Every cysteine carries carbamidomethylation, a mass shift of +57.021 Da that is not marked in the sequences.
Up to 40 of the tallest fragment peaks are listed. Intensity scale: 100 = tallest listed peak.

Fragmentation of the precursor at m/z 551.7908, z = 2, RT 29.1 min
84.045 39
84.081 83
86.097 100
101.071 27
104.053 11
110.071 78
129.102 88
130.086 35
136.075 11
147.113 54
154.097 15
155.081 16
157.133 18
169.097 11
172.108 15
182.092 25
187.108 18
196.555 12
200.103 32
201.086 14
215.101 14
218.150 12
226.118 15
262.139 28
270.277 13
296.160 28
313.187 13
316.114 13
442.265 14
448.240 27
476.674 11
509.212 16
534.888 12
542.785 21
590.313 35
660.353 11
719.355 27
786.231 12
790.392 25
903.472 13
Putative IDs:
  QALAEAASVDK (confidence 0.99)
Monoisotopic mass: 1101.5666 Da
Error: +0.4 ppm
Bonds covered: 7 of 10
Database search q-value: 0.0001
Source protein: Kynurenine--oxoglutarate transaminase 3 (KYAT3, A0A671V3W6)
Residues whose order the peaks leave open: Q1-A2, S8-V9
Identified fragments:
- imm E-H2O, 84.045
- imm K-NH3, 84.081
- imm L/I, 86.097
- a1, 101.071
- y1-H2O, 129.102
- y1-NH3, 130.086
- y1, 147.113
- internal SV-H2O, 169.097
- a2, 172.108
- b2-H2O, 182.092
- internal SV, 187.108
- b2, 200.103
- internal AE, 201.086
- internal VD, 215.101
- y2, 262.139
- b3-NH3, 296.160
- b3, 313.187
- y4, 448.240
- precursor-H2O^2, 542.785
- y6, 590.313
- y7, 719.355
- y8, 790.392
- y9, 903.472

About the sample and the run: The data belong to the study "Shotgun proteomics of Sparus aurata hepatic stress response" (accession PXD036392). Sample: Sparus aurata. Conditions of this sample: material: liver; trial: net handling; time: 45 days. The proteins were cleaved with trypsin. Spectra were acquired on Q Exactive.